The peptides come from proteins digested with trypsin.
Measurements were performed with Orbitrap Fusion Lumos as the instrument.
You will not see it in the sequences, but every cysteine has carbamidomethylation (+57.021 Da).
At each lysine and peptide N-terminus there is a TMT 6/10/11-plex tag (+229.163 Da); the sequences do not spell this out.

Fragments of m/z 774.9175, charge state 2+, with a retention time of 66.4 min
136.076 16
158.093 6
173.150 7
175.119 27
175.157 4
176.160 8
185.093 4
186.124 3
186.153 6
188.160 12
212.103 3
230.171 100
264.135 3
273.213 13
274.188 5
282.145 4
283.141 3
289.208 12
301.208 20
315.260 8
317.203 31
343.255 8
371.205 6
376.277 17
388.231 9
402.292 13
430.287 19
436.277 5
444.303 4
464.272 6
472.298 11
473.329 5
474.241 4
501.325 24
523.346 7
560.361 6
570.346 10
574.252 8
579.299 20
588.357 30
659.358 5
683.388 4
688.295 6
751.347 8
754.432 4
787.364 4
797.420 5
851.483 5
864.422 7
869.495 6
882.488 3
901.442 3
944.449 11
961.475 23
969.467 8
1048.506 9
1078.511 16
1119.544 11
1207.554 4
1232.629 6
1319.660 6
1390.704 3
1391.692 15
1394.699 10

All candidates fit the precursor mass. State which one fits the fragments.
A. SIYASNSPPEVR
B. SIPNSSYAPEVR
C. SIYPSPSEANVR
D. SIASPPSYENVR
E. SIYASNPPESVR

Candidate D. Totals of matched b and y ions: 6 for A, 6 for B, 7 for C, 13 for D and 6 for E.

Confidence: 99%
Assigned peaks:
Y immonium 136.08
y1-NH3 158.09
y1 175.12
int. SP 185.09
intact tag 230.17
int. SPP-H2O 264.14
y2 274.19
int. SPP 282.15
a1 289.21
b1 317.20
y3-NH3 371.21
y3 388.23
a2 402.29
b2 430.29
a3 473.33
b3 501.33
a4 560.36
b4-H2O 570.35
int. PPSYE 574.25
b4 588.36
int. PPSYEN 688.30
b7-H2O 851.48
y7 864.42
b7 869.50
y8-NH3 944.45
y8 961.48
y9 1048.51
y10 1119.54
y11 1232.63